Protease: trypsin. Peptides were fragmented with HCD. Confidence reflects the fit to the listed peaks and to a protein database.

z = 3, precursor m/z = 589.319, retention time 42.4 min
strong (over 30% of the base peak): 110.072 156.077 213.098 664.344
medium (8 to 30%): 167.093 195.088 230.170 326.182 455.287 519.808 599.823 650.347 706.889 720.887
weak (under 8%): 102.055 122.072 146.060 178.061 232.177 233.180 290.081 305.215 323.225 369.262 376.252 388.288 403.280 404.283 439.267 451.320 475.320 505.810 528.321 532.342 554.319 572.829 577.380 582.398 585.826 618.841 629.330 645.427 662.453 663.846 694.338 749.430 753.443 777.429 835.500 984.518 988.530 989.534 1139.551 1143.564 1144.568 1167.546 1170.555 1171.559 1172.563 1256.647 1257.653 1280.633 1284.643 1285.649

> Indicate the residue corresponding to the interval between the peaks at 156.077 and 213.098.
Peak-to-peak difference 57.021; matches glycine (G), residue mass 57.021.

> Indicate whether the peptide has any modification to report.
Yes, the peptide carries a TMTpro tag on the N-terminus, a TMTpro tag on K1 and carbamidomethylation on C5.

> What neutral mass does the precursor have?
Result 1764.935 Da; calc: (m/z − 1.00728) × 3.

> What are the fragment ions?
ion	m/z
Imm-E	102.055
Imm-H	110.072
y1	156.077
y2-H2O	195.088
y2	213.098
int(EC(cam))	290.081
whole tag	305.215
y3	326.182
b1++	369.262
y4	439.267
b3++	455.287
b4++	519.808
b5++	599.823
b6++	664.344
b7++	720.887
b8++	777.429

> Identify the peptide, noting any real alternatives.
(tmtpro)-K(tmtpro)GDEC(cam)ELLGH
Confidence: 99%

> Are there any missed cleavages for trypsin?
Total missed: 1 (after K1).

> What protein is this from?
Elongation factor Tu, mitochondrial (TUFM, P49411, Homo sapiens), residues 289 to 298.

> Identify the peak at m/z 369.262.
m/z 369.262 is labelled b1++, which refers to the first residue (K), charge 2+.

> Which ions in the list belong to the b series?
b1, b3, b4, b5, b6, b7 and b8.